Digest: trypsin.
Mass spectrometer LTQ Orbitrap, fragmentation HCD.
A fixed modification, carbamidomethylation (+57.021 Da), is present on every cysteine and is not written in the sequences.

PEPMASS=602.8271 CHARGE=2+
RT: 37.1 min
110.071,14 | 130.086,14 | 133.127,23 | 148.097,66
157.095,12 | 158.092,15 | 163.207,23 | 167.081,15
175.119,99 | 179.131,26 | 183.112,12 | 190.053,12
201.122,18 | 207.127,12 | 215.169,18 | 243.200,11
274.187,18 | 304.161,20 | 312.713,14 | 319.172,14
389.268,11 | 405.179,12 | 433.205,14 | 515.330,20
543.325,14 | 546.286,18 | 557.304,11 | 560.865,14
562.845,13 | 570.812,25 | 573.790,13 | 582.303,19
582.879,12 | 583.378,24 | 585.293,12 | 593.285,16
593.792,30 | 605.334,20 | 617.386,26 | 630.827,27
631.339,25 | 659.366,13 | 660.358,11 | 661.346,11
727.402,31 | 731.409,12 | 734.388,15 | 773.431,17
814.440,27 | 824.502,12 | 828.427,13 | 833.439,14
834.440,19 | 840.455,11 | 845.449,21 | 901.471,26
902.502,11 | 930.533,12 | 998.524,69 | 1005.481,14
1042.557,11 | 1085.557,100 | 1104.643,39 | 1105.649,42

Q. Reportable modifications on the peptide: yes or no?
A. Yes, specifically a deuterated dimethyl label on the N-terminus.

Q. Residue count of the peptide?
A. A total of 12 residues.

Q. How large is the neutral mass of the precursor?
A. Subtract 1.00728 from the m/z and multiply the result by 2: 1203.640 Da.

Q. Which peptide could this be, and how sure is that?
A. [+32.0564]-SSPSSPSPTLGR
ID confidence: high

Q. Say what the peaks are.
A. 158.092 [y1-NH3], 175.119 [y1], 179.131 [a2], 207.127 [b2], 543.325 [y5], 727.402 [y7], 814.440 [y8], 901.471 [y9], 998.524 [y10], 1085.557 [y11]

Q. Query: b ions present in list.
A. b2.